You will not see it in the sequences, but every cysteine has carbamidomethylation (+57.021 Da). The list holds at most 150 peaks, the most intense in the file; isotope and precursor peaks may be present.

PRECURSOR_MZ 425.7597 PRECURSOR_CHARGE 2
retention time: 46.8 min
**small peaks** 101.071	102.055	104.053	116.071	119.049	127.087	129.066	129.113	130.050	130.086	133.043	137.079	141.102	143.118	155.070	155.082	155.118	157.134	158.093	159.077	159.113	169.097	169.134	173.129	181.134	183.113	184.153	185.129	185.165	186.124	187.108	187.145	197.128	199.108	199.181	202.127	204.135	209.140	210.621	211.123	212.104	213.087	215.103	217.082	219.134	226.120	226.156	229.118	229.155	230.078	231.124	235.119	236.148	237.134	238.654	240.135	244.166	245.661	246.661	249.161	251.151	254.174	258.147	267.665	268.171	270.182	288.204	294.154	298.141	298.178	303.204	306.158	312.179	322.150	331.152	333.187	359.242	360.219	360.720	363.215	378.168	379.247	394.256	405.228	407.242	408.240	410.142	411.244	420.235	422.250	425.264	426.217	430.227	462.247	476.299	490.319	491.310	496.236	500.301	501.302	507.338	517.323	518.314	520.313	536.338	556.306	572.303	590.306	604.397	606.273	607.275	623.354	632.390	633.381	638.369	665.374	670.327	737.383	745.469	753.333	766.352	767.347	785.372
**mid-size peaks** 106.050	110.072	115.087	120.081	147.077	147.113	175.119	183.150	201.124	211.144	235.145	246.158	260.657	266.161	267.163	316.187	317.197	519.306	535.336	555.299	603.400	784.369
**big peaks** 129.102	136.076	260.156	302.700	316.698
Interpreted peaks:
m/z 106.050: y_1
m/z 219.134: y_2
m/z 316.187: y_3
m/z 266.161: b_2
m/z 422.250: b_4
m/z 535.336: b_5
m/z 268.171: b_5 2+
m/z 632.390: b_6
m/z 316.698: b_6 2+
m/z 745.469: b_7
m/z 201.124: y_2-H2O
m/z 298.178: y_3-H2O
m/z 306.158: b_3-NH3
m/z 405.228: b_4-NH3
m/z 517.323: b_5-H2O
m/z 518.314: b_5-NH3
m/z 394.256: a_4
m/z 507.338: a_5
m/z 604.397: a_6
m/z 270.182: internal-GVI
m/z 294.154: internal-HGV
m/z 407.242: internal-HGVI
m/z 110.072: imm H
m/z 202.127: y_2-H2O 13C
m/z 317.197: b_6 2+ 13C
m/z 536.338: b_5 13C
Top candidate: KHGVIPLS (highly likely, 95%)
Monoisotopic mass: 849.5072 Da | Mass error: -2.8 ppm | Bond coverage: 5 of 7 | From protein: Large ribosomal subunit protein eL21 (DPMN_107316, A0A9D4QJP1) | Position in protein: 21-28 | Measured neutral mass: 849.505 Da | Cleavage: one end was not made by the enzyme

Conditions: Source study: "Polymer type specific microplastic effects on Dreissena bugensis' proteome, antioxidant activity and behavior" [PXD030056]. Origin (species): Dreissena rostriformis bugensis. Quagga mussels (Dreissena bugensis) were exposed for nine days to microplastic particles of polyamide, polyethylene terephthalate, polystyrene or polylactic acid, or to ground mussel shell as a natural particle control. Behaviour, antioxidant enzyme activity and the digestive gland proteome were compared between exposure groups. Experimental condition: material: digestive gland. Digestion was done with trypsin. Measured on Q Exactive HF-X.